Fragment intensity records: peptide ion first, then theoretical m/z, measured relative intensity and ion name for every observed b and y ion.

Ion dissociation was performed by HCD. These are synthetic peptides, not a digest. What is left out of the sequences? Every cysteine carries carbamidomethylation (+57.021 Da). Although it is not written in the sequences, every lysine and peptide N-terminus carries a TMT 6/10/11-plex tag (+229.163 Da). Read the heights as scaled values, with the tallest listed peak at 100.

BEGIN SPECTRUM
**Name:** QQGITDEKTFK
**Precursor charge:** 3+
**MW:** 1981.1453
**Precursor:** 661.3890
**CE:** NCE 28
(358.229 16) (b1)
(376.276 6) (y1)
(486.287 6) (b2)
(491.328 15) (y4²⁺)
(523.344 4) (y2)
(543.309 2) (b3)
(555.850 100) (y5²⁺)
(613.363 4) (y6²⁺)
(624.392 5) (y3)
(656.393 11) (b4)
(663.887 7) (y7²⁺)
(679.888 8) (b8²⁺)
(720.429 2) (y8²⁺)
(730.411 4) (b9²⁺)
(748.940 9) (y9²⁺)
(757.441 2) (b5)
(803.946 5) (b10²⁺)
(812.969 12) (y10²⁺)
(872.468 21) (b6)
(1001.510 3) (b7)
END SPECTRUM

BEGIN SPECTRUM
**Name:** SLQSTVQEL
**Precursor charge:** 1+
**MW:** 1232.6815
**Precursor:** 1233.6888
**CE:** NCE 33
(317.202 30) (b1)
(430.286 42) (b2)
(558.345 80) (b3)
(645.377 58) (b4)
(746.425 100) (b5)
(845.493 79) (b6)
(973.552 64) (b7)
(1102.594 48) (b8)
END SPECTRUM

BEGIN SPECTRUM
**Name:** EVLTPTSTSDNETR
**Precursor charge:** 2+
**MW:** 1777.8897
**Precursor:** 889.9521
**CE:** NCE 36
(175.119 25) (y1)
(276.167 44) (y2)
(359.213 92) (b1)
(405.209 2) (y3)
(458.281 80) (b2)
(519.252 80) (y4)
(571.365 83) (b3)
(634.279 2) (y5)
(672.413 84) (b4)
(721.311 2) (y6)
(822.359 6) (y7)
(870.513 10) (b6)
(909.391 11) (y8)
(957.545 5) (b7)
(1010.439 5) (y9)
(1058.593 3) (b8)
(1107.491 100) (y10)
(1208.539 36) (y11)
(1260.652 23) (b10)
(1321.623 43) (y12)
(1420.691 30) (y13)
(1503.738 8) (b12)
(1604.785 8) (b13)
END SPECTRUM

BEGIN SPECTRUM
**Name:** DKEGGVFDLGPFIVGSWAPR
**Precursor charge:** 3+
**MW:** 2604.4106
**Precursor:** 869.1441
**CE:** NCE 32
(175.119 1) (y1)
(272.172 6) (y2)
(343.209 3) (y3)
(345.197 5) (b1)
(351.731 1) (b2²⁺)
(416.252 6) (b3²⁺)
(444.763 2) (b4²⁺)
(473.274 6) (b5²⁺)
(522.808 16) (b6²⁺)
(529.288 2) (y4)
(565.311 6) (y10²⁺)
(593.822 2) (y11²⁺)
(596.342 12) (b7²⁺)
(616.320 3) (y5)
(653.856 100) (b8²⁺)
(673.342 21) (y6)
(710.398 28) (b9²⁺)
(738.909 40) (b10²⁺)
(772.410 19) (y7)
(787.435 4) (b11²⁺)
(831.498 1) (b3)
(860.969 14) (b12²⁺)
(885.494 9) (y8)
(917.511 7) (b13²⁺)
(945.541 1) (b5)
(967.045 3) (b14²⁺)
(1032.562 3) (y9)
(1044.609 2) (b6)
(1129.615 11) (y10)
(1131.118 2) (y19²⁺)
(1132.112 1) (b17²⁺)
(1186.637 14) (y11)
(1299.721 8) (y12)
(1306.704 4) (b8)
(1414.748 2) (y13)
(1419.788 1) (b9)
(1476.810 2) (b10)
END SPECTRUM

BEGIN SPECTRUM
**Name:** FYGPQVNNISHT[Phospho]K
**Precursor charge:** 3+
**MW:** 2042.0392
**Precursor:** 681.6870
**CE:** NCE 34
(347.678 45) (y3²⁺)
(376.276 98) (y1)
(377.239 19) (b1)
(391.194 45) (y4²⁺)
(447.736 18) (y5²⁺)
(504.757 10) (y6²⁺)
(540.302 31) (b2)
(557.290 9) (y2)
(561.779 8) (y7²⁺)
(597.323 82) (b3)
(694.376 12) (b4)
(781.381 26) (y4)
(822.435 100) (b5)
(894.465 18) (y5)
(921.503 38) (b6)
(1035.546 16) (b7)
(1149.589 37) (b8)
(1262.673 9) (b9)
(1349.705 7) (b10)
END SPECTRUM

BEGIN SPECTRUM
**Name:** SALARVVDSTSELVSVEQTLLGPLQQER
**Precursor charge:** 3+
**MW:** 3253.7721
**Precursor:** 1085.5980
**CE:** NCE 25
(175.119 4) (y1)
(432.220 9) (y3)
(521.316 17) (b8²⁺)
(560.279 4) (y4)
(723.393 4) (b12²⁺)
(770.416 39) (y6)
(779.936 9) (b13²⁺)
(827.437 100) (y7)
(829.470 30) (b14²⁺)
(872.986 13) (b15²⁺)
(922.520 4) (b16²⁺)
(940.521 35) (y8)
(987.041 17) (b17²⁺)
(1051.071 17) (b18²⁺)
(1053.605 13) (y9)
(1101.594 22) (b19²⁺)
(1154.653 13) (y10)
(1158.136 35) (b20²⁺)
(1214.678 78) (b21²⁺)
(1243.189 35) (b22²⁺)
(1282.711 9) (y11)
(1411.754 13) (y12)
(1597.854 4) (y14)
END SPECTRUM

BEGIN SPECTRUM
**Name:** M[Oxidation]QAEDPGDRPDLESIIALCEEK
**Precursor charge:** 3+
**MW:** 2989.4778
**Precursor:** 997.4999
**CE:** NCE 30
(376.276 20) (y1)
(377.206 2) (b1)
(505.318 8) (y2)
(634.361 6) (y3)
(705.344 2) (b4)
(729.330 8) (b11²⁺)
(794.392 10) (y4)
(820.371 61) (b5)
(907.476 8) (y5)
(951.514 16) (y14²⁺)
(978.513 14) (y6)
(1042.512 4) (b17²⁺)
(1086.064 100) (y17²⁺)
(1089.472 4) (b8)
(1091.597 6) (y7)
(1143.578 2) (y18²⁺)
(1204.681 2) (y8)
(1291.713 6) (y9)
(1420.755 2) (y10)
(1533.840 10) (y11)
(1745.919 4) (y13)
END SPECTRUM

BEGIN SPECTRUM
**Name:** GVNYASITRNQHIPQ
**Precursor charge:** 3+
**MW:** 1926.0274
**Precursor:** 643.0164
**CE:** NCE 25
(147.076 6) (y1)
(244.129 100) (y2)
(357.213 3) (y3)
(717.389 6) (b11²⁺)
(785.918 41) (b12²⁺)
(842.460 84) (b13²⁺)
END SPECTRUM

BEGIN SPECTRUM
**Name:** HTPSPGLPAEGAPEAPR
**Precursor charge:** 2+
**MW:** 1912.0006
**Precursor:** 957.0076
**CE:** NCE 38
(175.119 45) (y1)
(272.172 27) (y2)
(343.209 41) (y3)
(367.229 100) (b1)
(468.277 37) (b2)
(569.304 27) (y5)
(640.341 7) (y6)
(652.362 6) (b4)
(697.363 56) (y7)
(806.436 9) (b6)
(826.405 5) (y8)
(897.442 6) (y9)
(919.520 10) (b7)
(994.495 41) (y10)
(1107.579 6) (y11)
(1164.601 6) (y12)
(1261.654 28) (y13)
(1348.686 10) (y14)
(1445.738 56) (y15)
(1546.786 8) (y16)
END SPECTRUM

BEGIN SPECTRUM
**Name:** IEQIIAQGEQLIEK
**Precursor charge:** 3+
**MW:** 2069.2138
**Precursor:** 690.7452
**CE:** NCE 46
(343.254 13) (b1)
(376.276 40) (y1)
(472.297 30) (b2)
(505.318 51) (y2)
(600.355 100) (b3)
(618.402 33) (y3)
(679.398 2) (y10²⁺)
(713.440 82) (b4)
(731.486 13) (y4)
(826.524 33) (b5)
(859.545 3) (y5)
(897.561 15) (b6)
(1025.619 4) (b7)
(1045.609 1) (y7)
(1082.641 1) (b8)
(1211.683 2) (b9)
END SPECTRUM

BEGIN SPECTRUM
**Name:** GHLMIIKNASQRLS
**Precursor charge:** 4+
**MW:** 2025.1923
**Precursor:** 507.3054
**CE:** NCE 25
(269.171 47) (b3²⁺)
(334.691 60) (b4²⁺)
(391.233 53) (b5²⁺)
(417.939 53) (b7³⁺)
(424.251 60) (b2)
(447.775 7) (b6²⁺)
(455.953 20) (b8³⁺)
(479.632 40) (b9³⁺)
(503.294 100) (y4)
(537.335 33) (b3)
(566.835 60) (y8²⁺)
(590.326 40) (y5)
(623.377 73) (y9²⁺)
(661.363 7) (y6)
(668.375 20) (b4)
(679.919 93) (y10²⁺)
(745.440 33) (y11²⁺)
(775.406 20) (y7)
END SPECTRUM

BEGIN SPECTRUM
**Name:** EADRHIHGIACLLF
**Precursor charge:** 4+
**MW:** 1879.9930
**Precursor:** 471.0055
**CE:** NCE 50
(166.086 87) (y1)
(279.170 3) (y2)
(351.193 51) (b4²⁺)
(359.213 21) (b1)
(363.531 10) (b7³⁺)
(382.539 13) (b8³⁺)
(419.722 72) (b5²⁺)
(430.250 10) (b2)
(476.264 56) (b6²⁺)
(522.289 8) (y9²⁺)
(544.794 43) (b7²⁺)
(545.277 79) (b3)
(573.304 100) (b8²⁺)
(629.846 12) (b9²⁺)
(665.365 2) (b10²⁺)
(701.378 33) (b4)
(793.428 14) (y7)
(838.437 16) (b5)
(951.521 8) (b6)
(1088.580 1) (b7)
(1145.601 4) (b8)
END SPECTRUM

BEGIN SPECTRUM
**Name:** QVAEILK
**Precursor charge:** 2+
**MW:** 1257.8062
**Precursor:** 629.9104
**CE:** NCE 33
(358.229 100) (b1)
(376.276 64) (y1)
(457.297 56) (b2)
(489.360 42) (y2)
(528.334 31) (b3)
(602.444 34) (y3)
(657.377 59) (b4)
(731.486 24) (y4)
(770.461 41) (b5)
(802.524 54) (y5)
(883.545 22) (b6)
(901.592 44) (y6)
END SPECTRUM